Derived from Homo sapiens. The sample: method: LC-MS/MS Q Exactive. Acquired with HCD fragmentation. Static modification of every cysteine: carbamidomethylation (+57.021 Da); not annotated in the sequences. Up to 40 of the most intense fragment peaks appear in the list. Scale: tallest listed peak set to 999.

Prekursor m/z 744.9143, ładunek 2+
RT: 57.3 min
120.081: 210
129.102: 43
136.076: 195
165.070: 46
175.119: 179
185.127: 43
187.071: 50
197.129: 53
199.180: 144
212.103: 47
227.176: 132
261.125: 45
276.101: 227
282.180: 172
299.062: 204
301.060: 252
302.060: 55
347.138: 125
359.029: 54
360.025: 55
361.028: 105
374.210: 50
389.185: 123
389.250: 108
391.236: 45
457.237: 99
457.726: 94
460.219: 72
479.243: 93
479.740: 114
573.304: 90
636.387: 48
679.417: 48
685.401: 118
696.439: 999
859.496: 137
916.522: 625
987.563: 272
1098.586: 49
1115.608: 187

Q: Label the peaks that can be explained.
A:
696.439 y6
916.522 y8
987.563 y9
276.101 int. M[+15.9949]Q
136.076 Y immonium
1115.608 y10
175.119 y1
199.180 a2
859.496 y7
227.176 b2
347.138 int. M[+15.9949]QA
389.185 int. LM[+15.9949]Q
389.250 y3
573.304 b5
460.219 int. LM[+15.9949]QA
374.210 b3
1098.586 y10-NH3
679.417 y6-NH3
261.125 int. LM[+15.9949]

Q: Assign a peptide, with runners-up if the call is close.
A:
1. ILM[+15.9949]QAGYPPITIR | 99%

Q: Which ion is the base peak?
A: Identity of m/z 696.439: y6 - the last 6 residues (PPITIR), charge 1+.

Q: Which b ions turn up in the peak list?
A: b2, b3 and b5.